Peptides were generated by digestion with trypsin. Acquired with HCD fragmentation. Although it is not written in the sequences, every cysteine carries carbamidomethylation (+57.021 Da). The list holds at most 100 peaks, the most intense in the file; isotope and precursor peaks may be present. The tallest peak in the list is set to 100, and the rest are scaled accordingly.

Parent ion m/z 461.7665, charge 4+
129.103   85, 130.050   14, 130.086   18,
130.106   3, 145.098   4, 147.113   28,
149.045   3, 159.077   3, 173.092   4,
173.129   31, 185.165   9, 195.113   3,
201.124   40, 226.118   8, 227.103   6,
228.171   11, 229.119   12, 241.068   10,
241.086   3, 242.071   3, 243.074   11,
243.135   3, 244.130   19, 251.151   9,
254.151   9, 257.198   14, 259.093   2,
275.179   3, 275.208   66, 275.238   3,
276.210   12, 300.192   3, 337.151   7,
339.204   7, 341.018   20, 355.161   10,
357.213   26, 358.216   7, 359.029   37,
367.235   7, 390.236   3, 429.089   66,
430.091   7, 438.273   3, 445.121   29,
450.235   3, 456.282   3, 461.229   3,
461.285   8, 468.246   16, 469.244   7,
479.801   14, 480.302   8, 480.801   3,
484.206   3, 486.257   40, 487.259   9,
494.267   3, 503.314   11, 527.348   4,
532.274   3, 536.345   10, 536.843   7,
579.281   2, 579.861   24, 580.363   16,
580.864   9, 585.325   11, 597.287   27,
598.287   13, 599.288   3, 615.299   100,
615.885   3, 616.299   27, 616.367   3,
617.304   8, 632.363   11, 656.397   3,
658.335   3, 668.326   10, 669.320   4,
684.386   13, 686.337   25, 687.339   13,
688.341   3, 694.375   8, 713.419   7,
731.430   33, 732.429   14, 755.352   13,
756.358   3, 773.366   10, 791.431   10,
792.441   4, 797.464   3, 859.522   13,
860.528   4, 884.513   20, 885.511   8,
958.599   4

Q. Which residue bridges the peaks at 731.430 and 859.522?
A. Difference 128.092, in line with lysine (K) (residue mass 128.095).

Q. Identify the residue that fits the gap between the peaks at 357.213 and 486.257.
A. The residue matching the gap of 129.044 is glutamate (E), residue mass 129.043.

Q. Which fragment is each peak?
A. 147.11 [y1] | 275.21 [y2] | 390.24 [y3] | 503.31 [y4] | 632.36 [y5] | 731.43 [y6] | 859.52 [y7] | 958.60 [y8] | 479.80 [y8++] | 536.35 [y9++] | 579.86 [y10++] | 244.13 [b2] | 357.21 [b3] | 486.26 [b4] | 615.30 [b5] | 686.34 [b6] | 773.37 [b7] | 129.10 [y1-H2O] | 130.09 [y1-NH3] | 257.20 [y2-H2O] | 713.42 [y6-H2O] | 226.12 [b2-H2O] | 227.10 [b2-NH3] | 339.20 [b3-H2O] | 468.25 [b4-H2O] | 597.29 [b5-H2O] | 668.33 [b6-H2O] | 755.35 [b7-H2O] | 159.08 [internal AS] | 173.13 [internal SL-CO] | 201.12 [internal SL] | 228.17 [internal VK] | 229.12 [internal DI] | 243.14 [internal IE] | 259.09 [internal EE] | 300.19 [internal SLV] | 456.28 [internal VKVE] | 130.11 [y1-H2O iso1] | 276.21 [y2 iso1] | 358.22 [b3 iso1] | 480.30 [y8++ iso1] | 480.80 [y8++ iso2] | 487.26 [b4 iso1] | 536.84 [y9++ iso1] | 580.36 [y10++ iso1] | 580.86 [y10++ iso2] | 598.29 [b5-H2O iso1] | 599.29 [b5-H2O iso2] | 616.30 [b5 iso1] | 617.30 [b5 iso2] | 687.34 [b6 iso1] | 688.34 [b6 iso2] | 732.43 [y6 iso1] | 756.36 [b7-H2O iso1] | 860.53 [y7 iso1]

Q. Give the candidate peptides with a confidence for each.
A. KDIEEASLVKVELDKK
Probability: 99%

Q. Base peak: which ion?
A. The signal at m/z 615.299 corresponds to b5, namely the first 5 residues (KDIEE), charge 1+.

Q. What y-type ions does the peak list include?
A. y1, y2, y3, y4, y5, y6, y7, y8, y9 and y10.

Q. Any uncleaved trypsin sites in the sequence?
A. Count: 3. Location: after K1, K10 and K15.

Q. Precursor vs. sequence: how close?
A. m/z calculated: 461.7648. Resulting error: +3.6 ppm.